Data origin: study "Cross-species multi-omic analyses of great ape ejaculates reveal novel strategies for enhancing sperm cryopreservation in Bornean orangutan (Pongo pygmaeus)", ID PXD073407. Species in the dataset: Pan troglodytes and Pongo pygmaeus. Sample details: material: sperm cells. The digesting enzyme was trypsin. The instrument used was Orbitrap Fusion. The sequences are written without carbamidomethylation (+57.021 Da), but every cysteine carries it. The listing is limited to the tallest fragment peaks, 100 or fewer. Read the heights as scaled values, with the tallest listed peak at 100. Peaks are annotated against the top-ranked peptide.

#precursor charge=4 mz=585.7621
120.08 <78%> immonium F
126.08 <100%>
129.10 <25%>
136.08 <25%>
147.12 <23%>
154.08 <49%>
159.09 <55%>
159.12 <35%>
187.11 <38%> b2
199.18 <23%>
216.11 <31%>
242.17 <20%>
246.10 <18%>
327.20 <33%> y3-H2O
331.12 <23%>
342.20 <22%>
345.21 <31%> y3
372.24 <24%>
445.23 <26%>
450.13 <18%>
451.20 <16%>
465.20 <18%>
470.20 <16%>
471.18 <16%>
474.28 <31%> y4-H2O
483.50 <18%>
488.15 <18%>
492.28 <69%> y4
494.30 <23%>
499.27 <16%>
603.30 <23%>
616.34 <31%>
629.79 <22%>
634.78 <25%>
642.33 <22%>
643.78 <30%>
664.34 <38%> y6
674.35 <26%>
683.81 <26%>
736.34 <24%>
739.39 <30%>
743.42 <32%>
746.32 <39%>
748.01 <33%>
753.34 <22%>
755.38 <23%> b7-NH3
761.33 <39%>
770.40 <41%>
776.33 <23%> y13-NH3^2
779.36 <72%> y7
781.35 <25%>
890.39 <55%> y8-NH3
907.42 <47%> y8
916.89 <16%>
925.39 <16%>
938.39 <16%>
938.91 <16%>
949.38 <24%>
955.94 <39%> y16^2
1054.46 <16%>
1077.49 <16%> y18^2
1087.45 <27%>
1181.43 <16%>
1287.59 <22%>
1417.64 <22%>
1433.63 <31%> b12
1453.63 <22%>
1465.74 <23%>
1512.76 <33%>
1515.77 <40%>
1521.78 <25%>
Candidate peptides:
1) VSGWLQTEFLSFQDGDFPTK + a calcium ion in place of two protons (+37.947 Da) (site open): low